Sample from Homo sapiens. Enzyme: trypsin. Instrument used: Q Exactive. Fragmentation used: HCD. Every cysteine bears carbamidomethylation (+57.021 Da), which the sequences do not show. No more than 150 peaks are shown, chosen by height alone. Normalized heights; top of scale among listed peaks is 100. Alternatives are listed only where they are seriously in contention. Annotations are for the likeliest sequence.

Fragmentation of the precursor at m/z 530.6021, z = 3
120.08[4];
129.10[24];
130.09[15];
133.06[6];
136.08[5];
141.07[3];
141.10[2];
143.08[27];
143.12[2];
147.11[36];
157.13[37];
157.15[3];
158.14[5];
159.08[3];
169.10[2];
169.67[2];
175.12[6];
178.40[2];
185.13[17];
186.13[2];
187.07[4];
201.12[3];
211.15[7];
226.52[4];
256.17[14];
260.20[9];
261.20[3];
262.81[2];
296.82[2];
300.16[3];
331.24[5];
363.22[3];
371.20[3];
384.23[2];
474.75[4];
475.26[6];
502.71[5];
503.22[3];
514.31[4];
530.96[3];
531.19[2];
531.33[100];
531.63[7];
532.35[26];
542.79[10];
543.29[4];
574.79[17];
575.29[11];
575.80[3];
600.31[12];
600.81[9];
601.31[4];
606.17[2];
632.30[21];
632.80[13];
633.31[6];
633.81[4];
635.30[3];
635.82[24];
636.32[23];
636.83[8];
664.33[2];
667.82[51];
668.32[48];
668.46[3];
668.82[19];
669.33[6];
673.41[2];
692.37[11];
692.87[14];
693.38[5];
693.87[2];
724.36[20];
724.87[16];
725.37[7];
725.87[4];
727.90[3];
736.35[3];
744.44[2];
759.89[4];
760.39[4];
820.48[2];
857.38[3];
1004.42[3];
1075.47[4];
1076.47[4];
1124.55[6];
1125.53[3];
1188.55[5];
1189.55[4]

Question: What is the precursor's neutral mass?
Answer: Applying (m/z − 1.00728) × 3 yields 1588.784 Da.

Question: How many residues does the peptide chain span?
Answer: The peptide has 15 residues.

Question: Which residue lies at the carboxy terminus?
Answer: Lysine, i.e. K.

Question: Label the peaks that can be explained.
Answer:
- 667.82: y12^2
- 668.32: y12^2 iso1
- 157.13: AI-28 internal
- 147.11: y1
- 143.08: b2
- 635.82: y12-64^2
- 129.10: y1-18
- 636.32: y12-64^2 iso1
- 632.30: y11^2
- 724.36: y13^2
- 668.82: y12^2 iso2
- 185.13: AI internal
- 574.79: y10^2
- 724.87: y13^2 iso1
- 130.09: y1-17
- 256.17: b3
- 632.80: y11^2 iso1
- 600.31: y11-64^2
- 575.29: y10^2 iso1
- 542.79: y10-64^2
- 260.20: y2
- 600.81: y11-64^2 iso1
- 725.37: y13^2 iso2
- 669.33: y12^2 iso3
- 633.31: y11^2 iso2
- 331.24: y3
- 158.14: AI-28 internal iso1
- 474.75: y8^2
- 601.31: y11-64^2 iso2
- 760.39: y14^2 iso1
- 543.29: y10-64^2 iso1
- 187.07: AD internal
- 759.89: y14^2
- 633.81: y11^2 iso3
- 725.87: y13^2 iso3
- 159.08: AD-28 internal
- 575.80: y10^2 iso2
- 261.20: y2 iso1
- 300.16: IAD internal
- 664.33: y6
- 186.13: AI internal iso1

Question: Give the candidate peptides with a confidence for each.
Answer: AAIADAEQRGEM[+15.9949]ALK
Certainty: 99%

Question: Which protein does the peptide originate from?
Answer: Keratin, type II cytoskeletal 6A (KRT6A, P02538), residues 407 to 421; number of other genes with the same peptide: 2.

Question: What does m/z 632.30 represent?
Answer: The peak at m/z 632.30 is y11^2: the last 11 residues (DAEQRGEMALK), charge 2+.

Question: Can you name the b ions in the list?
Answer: b2 and b3.